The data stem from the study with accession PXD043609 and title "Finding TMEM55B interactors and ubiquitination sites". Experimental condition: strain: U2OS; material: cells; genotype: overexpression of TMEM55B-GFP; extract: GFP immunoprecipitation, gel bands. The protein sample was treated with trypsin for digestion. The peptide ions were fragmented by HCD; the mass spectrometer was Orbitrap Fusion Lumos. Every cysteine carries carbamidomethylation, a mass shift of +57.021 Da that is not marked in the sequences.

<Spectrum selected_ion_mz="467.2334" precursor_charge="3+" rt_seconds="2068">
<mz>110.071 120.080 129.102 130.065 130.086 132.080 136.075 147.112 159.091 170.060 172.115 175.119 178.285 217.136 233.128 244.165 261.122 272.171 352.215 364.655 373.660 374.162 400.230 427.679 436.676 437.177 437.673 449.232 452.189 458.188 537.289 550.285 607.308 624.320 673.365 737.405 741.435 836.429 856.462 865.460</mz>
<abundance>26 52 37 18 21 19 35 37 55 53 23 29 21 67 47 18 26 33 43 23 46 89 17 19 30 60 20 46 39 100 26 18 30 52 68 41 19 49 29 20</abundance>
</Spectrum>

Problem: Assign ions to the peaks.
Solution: 175.119 [y1], 272.171 [y2], 400.230 [y3], 537.289 [y4], 624.320 [y5], 737.405 [y6], 865.460 [y7], 550.285 [y9^2+], 607.308 [y10^2+], 110.071 [H immonium], 120.080 [F immonium], 159.091 [W immonium]

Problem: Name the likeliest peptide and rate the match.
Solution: WNSFQLSHQPR
Estimated probability: 0.99